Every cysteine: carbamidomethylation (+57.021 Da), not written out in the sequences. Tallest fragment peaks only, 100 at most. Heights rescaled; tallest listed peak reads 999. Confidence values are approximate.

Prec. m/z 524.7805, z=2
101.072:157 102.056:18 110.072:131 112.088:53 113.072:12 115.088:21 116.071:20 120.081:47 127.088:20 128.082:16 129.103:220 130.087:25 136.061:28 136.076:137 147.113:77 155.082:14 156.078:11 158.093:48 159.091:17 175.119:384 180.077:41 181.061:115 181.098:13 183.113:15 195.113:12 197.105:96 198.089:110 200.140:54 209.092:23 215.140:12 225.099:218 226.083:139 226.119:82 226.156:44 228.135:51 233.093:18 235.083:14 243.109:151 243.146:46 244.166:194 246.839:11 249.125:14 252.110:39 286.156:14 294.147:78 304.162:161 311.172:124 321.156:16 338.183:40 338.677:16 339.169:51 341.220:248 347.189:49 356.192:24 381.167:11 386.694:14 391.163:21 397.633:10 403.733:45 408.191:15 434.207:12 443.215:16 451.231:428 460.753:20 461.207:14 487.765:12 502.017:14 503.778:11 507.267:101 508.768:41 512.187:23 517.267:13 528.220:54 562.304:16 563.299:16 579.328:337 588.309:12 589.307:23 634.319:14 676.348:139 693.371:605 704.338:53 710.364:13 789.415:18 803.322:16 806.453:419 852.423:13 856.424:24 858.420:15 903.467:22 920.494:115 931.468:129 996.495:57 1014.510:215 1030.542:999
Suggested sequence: QNINKFER, near certain
Formula: C45H73N15O14
Calculated monoisotopic mass: 1047.5461 Da
Mass error: +0.3 ppm
Explained intensity: 49%
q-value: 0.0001
Protein match: Protein Wiz (WIZ, O95785)
Residues: 1530-1537
Species: Homo sapiens
Assigned peaks: 175.12: y1, 304.16: y2, 451.23: y3, 579.33: y4, 693.37: y5, 347.19: y5++, 806.45: y6, 403.73: y6++, 920.49: y7, 460.75: y7++, 243.11: b2, 356.19: b3, 158.09: y1-NH3, 434.21: y3-NH3, 562.30: y4-NH3, 676.35: y5-NH3, 338.68: y5-NH3++, 903.47: y7-NH3, 225.10: b2-H2O, 226.08: b2-NH3, 338.18: b3-H2O, 339.17: b3-NH3, 101.07: a1, 200.14: int NI-CO, 228.14: int NI, 243.15: int NK, 102.06: imm(E), 112.09: imm(R-NH3), 120.08: imm(F)

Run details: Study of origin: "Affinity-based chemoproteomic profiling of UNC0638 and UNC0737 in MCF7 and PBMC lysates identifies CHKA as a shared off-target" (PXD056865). Source organism: Homo sapiens. Peptides were produced with trypsin as the protease. Tandem mass spectra were obtained on Q Exactive. Fragments with a clear isotope pattern were recalculated as singly charged ions.